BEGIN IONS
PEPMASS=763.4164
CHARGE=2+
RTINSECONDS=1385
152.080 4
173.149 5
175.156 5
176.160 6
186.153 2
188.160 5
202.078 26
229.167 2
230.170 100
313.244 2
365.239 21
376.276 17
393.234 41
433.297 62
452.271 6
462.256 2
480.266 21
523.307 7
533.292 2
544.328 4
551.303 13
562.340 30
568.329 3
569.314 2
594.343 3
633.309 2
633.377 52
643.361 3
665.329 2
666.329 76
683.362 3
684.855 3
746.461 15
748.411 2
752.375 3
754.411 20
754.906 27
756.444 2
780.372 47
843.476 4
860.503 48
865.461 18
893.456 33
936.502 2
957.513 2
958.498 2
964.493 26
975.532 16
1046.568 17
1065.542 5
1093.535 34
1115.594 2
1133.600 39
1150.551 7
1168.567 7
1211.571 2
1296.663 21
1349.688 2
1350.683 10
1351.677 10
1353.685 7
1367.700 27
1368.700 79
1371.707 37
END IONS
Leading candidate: (tmt)-YSADNIAEGK(tmt), 0.99
Molecular formula: C61[13C]8H110N14[15N]2O22
Monoisotopic mass: 1524.8190 Da
Precursor mass error: -0.5 ppm
Share of listed intensity explained: 74%
Bond coverage: 9 of 9
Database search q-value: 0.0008
Order not shown by the fragments: none
Peak annotations:
intact tag	230.170
a1	365.239
y1	376.276
b1	393.234
y2	433.297
a2	452.271
b2-H2O	462.256
b2	480.266
a3	523.307
b3-H2O	533.292
y3-H2O	544.328
b3	551.303
y3	562.340
y4	633.377
b4	666.329
y5	746.461
a5	752.375
precursor-H2O++	754.411
precursor-NH3++	754.906
b5	780.372
y6-NH3	843.476
y6	860.503
a6	865.461
b6	893.456
a7	936.502
y7-H2O	957.513
y7-NH3	958.498
b7	964.493
y7	975.532
y8	1046.568
a8	1065.542
b8	1093.535
y9-H2O	1115.594
y9	1133.600
b9	1150.551

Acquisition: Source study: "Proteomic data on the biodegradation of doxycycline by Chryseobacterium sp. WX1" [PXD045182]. Material from Chryseobacterium sp. P567 was analysed. Conditions of this sample: strain: WX1; material: cells; time: 24 h; medium: doxycycline degradation medium. Enzyme: trypsin. The mass spectrometer used was Orbitrap Exploris 480, with HCD as the fragmentation method.